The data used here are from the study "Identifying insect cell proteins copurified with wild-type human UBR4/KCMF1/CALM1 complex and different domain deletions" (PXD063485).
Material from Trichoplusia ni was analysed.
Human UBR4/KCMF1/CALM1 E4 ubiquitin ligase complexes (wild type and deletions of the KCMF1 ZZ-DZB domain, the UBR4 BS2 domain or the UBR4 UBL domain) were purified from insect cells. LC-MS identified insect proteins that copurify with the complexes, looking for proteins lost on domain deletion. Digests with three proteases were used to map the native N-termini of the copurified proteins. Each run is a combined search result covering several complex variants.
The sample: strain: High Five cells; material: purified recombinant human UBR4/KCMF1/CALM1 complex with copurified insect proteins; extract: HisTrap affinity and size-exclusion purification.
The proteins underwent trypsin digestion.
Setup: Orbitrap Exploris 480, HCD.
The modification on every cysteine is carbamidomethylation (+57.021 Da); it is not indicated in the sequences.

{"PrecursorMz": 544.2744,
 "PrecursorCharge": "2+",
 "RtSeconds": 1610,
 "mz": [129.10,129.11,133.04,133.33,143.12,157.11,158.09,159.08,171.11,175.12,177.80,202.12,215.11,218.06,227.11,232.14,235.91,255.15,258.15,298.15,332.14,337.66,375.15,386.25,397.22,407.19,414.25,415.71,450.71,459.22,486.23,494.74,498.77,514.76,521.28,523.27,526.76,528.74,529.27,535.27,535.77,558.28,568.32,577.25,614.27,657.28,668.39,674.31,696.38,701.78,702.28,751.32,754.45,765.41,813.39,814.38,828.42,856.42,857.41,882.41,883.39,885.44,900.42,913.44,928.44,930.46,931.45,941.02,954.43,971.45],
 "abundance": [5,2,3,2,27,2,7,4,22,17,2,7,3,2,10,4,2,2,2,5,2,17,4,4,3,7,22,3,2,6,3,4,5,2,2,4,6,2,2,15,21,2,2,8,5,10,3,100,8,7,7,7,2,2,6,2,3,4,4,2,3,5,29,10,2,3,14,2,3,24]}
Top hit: VASRPGQCGR
Est. probability: 0.99
Theoretical neutral mass: 1086.5353 Da
Bond coverage: 9 of 9
Precursor neutral mass: 1086.534 Da
Cleavage: one end was not made by the enzyme
Identified fragments: 129.11 is immonium R | 133.04 is immonium C(cam) | 143.12 is a2 | 157.11 is y1-H2O | 158.09 is y1-NH3 | 159.08 is int AS | 171.11 is b2 | 175.12 is y1 | 215.11 is y2-NH3 | 218.06 is int CG | 232.14 is y2 | 258.15 is b3 | 337.66 is y6 2+ | 375.15 is y3-NH3 | 386.25 is a4 | 397.22 is b4-NH3 | 407.19 is y7-NH3 2+ | 414.25 is b4 | 415.71 is y7 2+ | 450.71 is y8-NH3 2+ | 459.22 is y8 2+ | 486.23 is y9-NH3 2+ | 494.74 is y9 2+ | 535.27 is precursor-H2O 2+ | 535.77 is precursor-NH3 2+ | 568.32 is b6 | 577.25 is y5 | 657.28 is y6-NH3 | 668.39 is a7 | 674.31 is y6 | 696.38 is b7 | 813.39 is y7-NH3 | 828.42 is a8 | 856.42 is b8 | 885.44 is a9 | 900.42 is y8-NH3 | 913.44 is b9 | 971.45 is y9-NH3